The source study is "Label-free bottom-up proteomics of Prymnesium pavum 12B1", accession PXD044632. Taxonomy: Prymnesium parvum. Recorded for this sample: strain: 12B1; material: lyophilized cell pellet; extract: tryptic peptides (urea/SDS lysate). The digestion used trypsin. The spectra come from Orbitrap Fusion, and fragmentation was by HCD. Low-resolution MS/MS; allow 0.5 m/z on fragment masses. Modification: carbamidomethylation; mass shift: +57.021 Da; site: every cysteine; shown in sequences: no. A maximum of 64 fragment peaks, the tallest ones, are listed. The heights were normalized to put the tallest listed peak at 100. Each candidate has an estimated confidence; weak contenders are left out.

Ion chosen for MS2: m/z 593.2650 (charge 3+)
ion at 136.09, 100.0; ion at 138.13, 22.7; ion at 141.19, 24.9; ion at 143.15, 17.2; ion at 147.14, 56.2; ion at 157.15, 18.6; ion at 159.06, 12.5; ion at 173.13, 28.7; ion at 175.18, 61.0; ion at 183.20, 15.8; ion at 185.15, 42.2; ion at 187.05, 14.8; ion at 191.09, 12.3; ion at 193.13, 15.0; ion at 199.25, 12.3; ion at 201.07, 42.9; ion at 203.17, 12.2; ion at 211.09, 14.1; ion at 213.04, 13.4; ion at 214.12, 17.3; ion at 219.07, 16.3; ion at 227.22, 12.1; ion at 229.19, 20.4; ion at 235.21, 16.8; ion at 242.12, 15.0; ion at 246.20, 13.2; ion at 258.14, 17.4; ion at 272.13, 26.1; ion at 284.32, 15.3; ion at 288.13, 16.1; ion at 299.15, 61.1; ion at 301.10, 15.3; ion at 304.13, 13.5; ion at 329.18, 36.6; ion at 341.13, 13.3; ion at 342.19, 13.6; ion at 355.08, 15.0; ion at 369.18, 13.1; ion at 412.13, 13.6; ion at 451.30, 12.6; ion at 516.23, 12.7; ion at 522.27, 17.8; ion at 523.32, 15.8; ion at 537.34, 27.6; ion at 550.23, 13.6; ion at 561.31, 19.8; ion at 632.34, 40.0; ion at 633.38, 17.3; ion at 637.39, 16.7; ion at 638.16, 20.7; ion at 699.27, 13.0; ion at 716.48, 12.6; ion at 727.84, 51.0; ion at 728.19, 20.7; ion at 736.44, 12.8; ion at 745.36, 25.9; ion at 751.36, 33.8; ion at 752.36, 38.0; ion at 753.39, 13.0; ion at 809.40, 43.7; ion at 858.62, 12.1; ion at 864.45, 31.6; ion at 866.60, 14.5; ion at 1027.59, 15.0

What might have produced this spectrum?
- AM[+15.9949]SIM[+15.9949]NSFINDAFER (99%)

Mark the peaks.
175.18 -> y(1) | 304.13 -> y(2) | 451.30 -> y(3) | 522.27 -> y(4) | 637.39 -> y(5) | 751.36 -> y(6) | 864.45 -> y(7) | 550.23 -> y(9)^2 | 219.07 -> b(2) | 1027.59 -> b(9) | 157.15 -> y(1)-H2O | 201.07 -> b(2)-H2O | 288.13 -> b(3)-H2O | 191.09 -> a(2)

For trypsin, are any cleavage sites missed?
No.

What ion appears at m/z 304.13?
The annotation at m/z 304.13 is y(2), which stands for the last 2 residues (ER), charge 1+.

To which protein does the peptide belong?
Histone H2B (AB1Y20_019097, A0AB34JQG1), residues 55 to 69; number of other genes with the same peptide: 1.

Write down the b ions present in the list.
b2 and b9.